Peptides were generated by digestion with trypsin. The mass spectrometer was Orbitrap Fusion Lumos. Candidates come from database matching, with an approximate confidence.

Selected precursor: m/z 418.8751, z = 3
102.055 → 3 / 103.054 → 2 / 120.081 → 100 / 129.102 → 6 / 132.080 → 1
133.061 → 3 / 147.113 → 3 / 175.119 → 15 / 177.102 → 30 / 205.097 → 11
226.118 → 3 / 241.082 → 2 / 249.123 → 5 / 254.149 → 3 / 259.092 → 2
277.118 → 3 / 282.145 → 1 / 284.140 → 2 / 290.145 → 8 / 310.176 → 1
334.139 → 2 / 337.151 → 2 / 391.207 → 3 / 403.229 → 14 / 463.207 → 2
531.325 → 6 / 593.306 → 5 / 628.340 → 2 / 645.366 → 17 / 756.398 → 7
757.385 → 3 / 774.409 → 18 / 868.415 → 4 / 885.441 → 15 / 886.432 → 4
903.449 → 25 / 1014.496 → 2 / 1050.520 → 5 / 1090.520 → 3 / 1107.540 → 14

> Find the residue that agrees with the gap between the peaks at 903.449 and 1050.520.
The spacing comes out at 147.071. That corresponds to phenylalanine (F), residue mass 147.068.

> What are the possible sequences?
FGFEENKIDR, near certain, 99%

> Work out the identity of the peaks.
175.12 = y1 +R | 290.15 = y2 +D | 403.23 = y3 +I | 531.33 = y4 +K | 645.37 = y5 +N | 774.41 = y6 +E | 903.45 = y7 +E | 1050.52 = y8 +F | 1107.54 = y9 +G | 205.10 = b2 +FG | 628.34 = y5-NH3 | 756.40 = y6-H2O | 757.39 = y6-NH3 | 885.44 = y7-H2O | 886.43 = y7-NH3 | 1090.52 = y9-NH3 | 177.10 = a2 | 241.08 = EE-H2O internal | 249.12 = FE-CO internal | 259.09 = EE internal | 277.12 = FE internal | 334.14 = GFE internal | 102.06 = imm. E | 120.08 = imm. F

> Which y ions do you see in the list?
y1, y2, y3, y4, y5, y6, y7, y8 and y9.